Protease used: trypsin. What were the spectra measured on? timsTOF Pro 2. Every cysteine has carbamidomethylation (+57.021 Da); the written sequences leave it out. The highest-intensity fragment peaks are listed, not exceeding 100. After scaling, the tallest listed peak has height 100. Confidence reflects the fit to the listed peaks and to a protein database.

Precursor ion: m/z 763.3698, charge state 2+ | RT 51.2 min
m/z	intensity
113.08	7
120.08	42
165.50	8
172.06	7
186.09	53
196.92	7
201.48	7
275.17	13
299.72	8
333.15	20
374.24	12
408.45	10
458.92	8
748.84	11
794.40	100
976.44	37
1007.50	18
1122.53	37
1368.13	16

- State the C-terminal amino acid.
  It is lysine (K).

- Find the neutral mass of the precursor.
  Result 1524.725 Da; calc: (m/z − 1.00728) × 2.

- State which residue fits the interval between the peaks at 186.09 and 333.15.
  Here the gap is 147.06, a match for phenylalanine (F) with its residue mass of 147.07.

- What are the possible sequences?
  1. ANFADNVYQEVGAK: 0.99

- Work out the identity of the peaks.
  120.08: F immonium, 186.09: b2, 275.17: y3, 333.15: b3, 374.24: y4, 794.40: y7, 1007.50: y9, 1122.53: y10

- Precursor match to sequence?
  The mass error is +2.7 ppm, as the calculated m/z is 763.3677.

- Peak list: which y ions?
  y3, y4, y7, y9 and y10.

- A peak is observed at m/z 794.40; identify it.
  m/z 794.40 is labelled y7, which refers to the last 7 residues (YQEVGAK), charge 1+.